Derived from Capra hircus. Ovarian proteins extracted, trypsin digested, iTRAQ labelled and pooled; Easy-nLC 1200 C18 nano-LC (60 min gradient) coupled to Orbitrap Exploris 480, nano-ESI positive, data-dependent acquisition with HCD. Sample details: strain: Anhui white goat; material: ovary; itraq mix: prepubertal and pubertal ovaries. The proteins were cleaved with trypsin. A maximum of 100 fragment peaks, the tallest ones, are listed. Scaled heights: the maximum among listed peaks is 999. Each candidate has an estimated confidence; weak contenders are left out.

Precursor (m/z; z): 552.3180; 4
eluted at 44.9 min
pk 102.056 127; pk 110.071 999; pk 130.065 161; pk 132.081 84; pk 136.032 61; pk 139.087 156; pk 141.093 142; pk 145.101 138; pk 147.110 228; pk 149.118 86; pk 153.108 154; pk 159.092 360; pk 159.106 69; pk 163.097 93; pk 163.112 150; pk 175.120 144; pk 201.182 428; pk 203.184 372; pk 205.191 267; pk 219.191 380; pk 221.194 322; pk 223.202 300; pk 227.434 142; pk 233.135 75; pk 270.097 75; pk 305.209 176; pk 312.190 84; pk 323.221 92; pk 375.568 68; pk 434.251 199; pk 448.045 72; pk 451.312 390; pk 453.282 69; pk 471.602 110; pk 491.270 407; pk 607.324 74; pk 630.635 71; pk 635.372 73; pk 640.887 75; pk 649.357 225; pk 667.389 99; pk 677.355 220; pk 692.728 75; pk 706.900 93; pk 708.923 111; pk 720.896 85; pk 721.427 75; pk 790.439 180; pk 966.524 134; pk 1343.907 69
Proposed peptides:
* [iTRAQ8plex]-EGWLHFRPLVTDK[iTRAQ8plex] - high, 99%
Precursor error: -4.1 ppm
Share of listed intensity explained: 41%
Bond coverage: 7 of 12
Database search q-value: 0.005
Annotated peaks:
mz,ion
451.31,y_1
667.39,y_3
708.92,y_9²⁺
434.25,b_1
491.27,b_2
677.36,b_3
790.44,b_4
720.90,b_9²⁺
607.32,b_7-NH3²⁺
649.36,a_3
102.06,imm E
110.07,imm H
159.09,imm W
305.21,tag ion